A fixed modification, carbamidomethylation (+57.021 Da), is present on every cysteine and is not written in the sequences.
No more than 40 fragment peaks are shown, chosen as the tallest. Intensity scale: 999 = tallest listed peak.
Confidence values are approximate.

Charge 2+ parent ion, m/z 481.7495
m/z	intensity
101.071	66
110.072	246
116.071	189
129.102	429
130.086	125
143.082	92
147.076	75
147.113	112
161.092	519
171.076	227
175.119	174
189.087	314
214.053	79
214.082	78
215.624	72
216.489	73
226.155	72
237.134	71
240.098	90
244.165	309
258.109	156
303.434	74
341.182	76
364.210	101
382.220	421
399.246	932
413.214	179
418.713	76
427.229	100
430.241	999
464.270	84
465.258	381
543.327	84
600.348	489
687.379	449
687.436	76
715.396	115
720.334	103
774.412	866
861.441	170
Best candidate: TSSSGLPSAR
Certainty: 99%
Mods: none | Molecular formula: C38H67N13O16 | Intensity explained: 50% | Bonds covered: 7 of 9
Peak assignments: a2+ (161.09), b2-H2O+ (171.08), y1+ (175.12), b2+ (189.09), b3-H2O+ (258.11), y4-NH3+ (413.21), y4+ (430.24), y5+ (543.33), y6+ (600.35), y7+ (687.38), y8+ (774.41), y9+ (861.44)

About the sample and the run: Enzyme used for proteolysis: trypsin. MS/MS acquired on Q Exactive HF-X.